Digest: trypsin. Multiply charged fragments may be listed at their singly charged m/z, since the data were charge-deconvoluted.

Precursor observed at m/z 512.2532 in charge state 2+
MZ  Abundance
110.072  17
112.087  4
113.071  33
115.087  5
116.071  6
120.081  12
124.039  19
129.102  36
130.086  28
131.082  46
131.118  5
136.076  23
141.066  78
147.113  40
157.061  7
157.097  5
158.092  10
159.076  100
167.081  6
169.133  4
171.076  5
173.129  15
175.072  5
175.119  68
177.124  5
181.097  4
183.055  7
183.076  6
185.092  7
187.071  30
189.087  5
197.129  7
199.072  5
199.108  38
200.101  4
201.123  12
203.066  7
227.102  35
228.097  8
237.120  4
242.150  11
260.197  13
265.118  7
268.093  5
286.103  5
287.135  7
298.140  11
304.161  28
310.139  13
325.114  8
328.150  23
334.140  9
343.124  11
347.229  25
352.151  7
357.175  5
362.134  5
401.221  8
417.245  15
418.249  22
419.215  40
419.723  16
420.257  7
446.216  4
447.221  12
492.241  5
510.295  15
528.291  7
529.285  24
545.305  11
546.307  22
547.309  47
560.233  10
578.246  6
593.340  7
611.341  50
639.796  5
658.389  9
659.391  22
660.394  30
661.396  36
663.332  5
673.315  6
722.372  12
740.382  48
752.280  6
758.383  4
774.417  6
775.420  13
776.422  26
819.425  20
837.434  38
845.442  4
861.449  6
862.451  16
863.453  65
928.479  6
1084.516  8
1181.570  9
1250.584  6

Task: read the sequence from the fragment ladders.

In neutral form, the 2+ precursor at m/z 512.2532 has a mass of 1022.492 Da.

y series (read from the C-terminus; start 19.018, water plus a proton):
y1 147.113: +128.095 = K
y2 260.197: +113.084 = L/I
y3 347.229: +87.032 = S
y4 510.295: +163.066 = Y
y5 611.341: +101.046 = T
y6 740.382: +129.041 = E
y7 837.434: +97.052 = P
The whole peptide (MH+) lies 186.07 above the last y ion, matching a gap that may be W, or A + D, or E + G (this step gives no order)

So far the sequence reads [186.07]PETYSLK, with masses in place of the unread parts. L is written for L/I.

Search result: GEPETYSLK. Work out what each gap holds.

Gap 186.07 -> GE (186.064)
The peptide's calculated mass is 1022.492 Da.

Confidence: 99%
Labelled peaks: 129.102 (y1-H2O+) | 130.086 (y1-NH3+) | 136.076 (Imm-Y) | 147.113 (y1+) | 159.076 (a2+) | 187.071 (b2+) | 260.197 (y2+) | 310.139 (int. PET-H2O) | 328.150 (int. PET) | 334.140 (int. TYS-H2O) | 347.229 (y3+) | 352.151 (int. TYS) | 510.295 (y4+) | 578.246 (int. PETYS) | 611.341 (y5+) | 722.372 (y6-H2O+) | 740.382 (y6+) | 819.425 (y7-H2O+) | 837.434 (y7+)